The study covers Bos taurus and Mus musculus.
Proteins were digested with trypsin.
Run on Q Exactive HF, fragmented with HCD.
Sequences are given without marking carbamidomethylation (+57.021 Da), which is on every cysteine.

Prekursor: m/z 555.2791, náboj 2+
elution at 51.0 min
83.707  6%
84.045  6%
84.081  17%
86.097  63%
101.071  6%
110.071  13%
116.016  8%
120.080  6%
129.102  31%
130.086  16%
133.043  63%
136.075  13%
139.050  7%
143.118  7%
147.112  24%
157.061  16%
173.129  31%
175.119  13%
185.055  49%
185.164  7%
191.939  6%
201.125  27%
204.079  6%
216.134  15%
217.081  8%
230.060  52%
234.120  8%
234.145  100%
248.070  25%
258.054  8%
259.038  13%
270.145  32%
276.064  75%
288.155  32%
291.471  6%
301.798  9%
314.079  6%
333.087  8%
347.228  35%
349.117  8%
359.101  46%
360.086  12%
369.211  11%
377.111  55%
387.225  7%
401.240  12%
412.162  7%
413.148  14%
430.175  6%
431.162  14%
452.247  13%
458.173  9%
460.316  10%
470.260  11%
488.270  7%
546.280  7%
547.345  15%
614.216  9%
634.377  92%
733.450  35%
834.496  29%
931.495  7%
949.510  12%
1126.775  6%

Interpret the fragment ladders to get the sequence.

With a charge of 2+, the precursor at m/z 555.2791 amounts to 1108.544 Da as a neutral molecule.

Series: y; read from: C-terminus; start: water plus a proton (19.018):
y1 147.112: +128.094 = K
y2 234.145: +87.033 = S
y3 347.228: +113.083 = L/I
y4 460.316: +113.088 = L/I
y5 547.345: +87.029 = S
y6 634.377: +87.032 = S
y7 733.450: +99.073 = V
y8 834.496: +101.046 = T
y9 949.510: +115.014 = D
Subtract the last y ion from the whole peptide (MH+): 160.04 = C(+57.02)

We read the b series from the N-terminus, starting from a proton (1.007):
b2 276.064: +275.057 = a gap that could be C(+57.02) + D
b3 377.111: +101.047 = T

This spectrum was matched to CDTVSSLISK, which has a computed mass of 1108.543 Da. Telling L from I takes more than these masses.

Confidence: firm, 99%
What each peak is: 84.081: K-NH3 immonium, 86.097: L/I immonium, 129.102: y1-H2O, 130.086: y1-NH3, 133.043: a1, 147.112: y1, 173.129: internal TV-CO, 201.125: internal TV, 216.134: y2-H2O, 217.081: internal DT, 234.145: y2, 248.070: a2, 258.054: b2-H2O, 270.145: internal TVS-H2O, 276.064: b2, 288.155: internal TVS, 347.228: y3, 349.117: a3, 359.101: b3-H2O, 377.111: b3, 387.225: internal VSSL, 401.240: internal SSLI, 458.173: b4-H2O, 460.316: y4, 546.280: prec-H2O^2, 547.345: y5, 634.377: y6, 733.450: y7, 834.496: y8, 949.510: y9